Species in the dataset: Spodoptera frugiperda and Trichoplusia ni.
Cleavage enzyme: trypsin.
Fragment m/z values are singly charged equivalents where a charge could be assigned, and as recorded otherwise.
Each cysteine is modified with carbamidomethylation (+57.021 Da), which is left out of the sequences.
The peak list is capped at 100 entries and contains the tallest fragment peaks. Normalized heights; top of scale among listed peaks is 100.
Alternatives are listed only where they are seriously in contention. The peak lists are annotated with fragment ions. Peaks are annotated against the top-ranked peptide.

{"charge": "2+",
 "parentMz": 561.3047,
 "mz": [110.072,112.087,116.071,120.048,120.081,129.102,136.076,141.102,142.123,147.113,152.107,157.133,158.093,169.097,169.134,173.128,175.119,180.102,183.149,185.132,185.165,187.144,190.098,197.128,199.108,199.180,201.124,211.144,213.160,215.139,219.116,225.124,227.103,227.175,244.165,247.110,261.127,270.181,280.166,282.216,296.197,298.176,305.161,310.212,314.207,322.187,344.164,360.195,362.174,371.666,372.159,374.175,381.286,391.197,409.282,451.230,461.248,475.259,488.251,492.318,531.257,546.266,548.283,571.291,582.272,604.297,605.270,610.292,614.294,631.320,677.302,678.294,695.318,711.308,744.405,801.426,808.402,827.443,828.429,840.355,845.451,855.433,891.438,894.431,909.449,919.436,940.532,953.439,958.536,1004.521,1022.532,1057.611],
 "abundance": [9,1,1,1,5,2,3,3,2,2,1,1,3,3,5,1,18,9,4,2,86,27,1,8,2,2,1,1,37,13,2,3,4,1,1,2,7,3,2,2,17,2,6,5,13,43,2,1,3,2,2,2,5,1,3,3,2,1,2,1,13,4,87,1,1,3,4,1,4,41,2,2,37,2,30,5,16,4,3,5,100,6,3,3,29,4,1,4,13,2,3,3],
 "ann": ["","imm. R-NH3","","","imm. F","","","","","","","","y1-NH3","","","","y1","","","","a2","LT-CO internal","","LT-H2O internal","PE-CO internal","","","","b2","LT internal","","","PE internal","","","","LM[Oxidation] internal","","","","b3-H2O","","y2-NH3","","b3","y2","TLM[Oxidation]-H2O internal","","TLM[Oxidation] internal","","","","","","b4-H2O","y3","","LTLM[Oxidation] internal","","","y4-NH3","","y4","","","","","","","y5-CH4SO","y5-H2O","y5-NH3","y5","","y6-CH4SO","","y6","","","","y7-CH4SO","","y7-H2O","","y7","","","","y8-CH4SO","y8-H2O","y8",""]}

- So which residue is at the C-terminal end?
  Arginine, written R.

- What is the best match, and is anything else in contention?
  #1 VLTLM[Oxidation]PEFR (confident)

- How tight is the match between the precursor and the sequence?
  The error is -0.2 ppm relative to the theoretical m/z of 561.3048.

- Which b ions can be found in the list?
  b2 and b3.

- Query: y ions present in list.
  y1, y2, y3, y4, y5, y6, y7 and y8.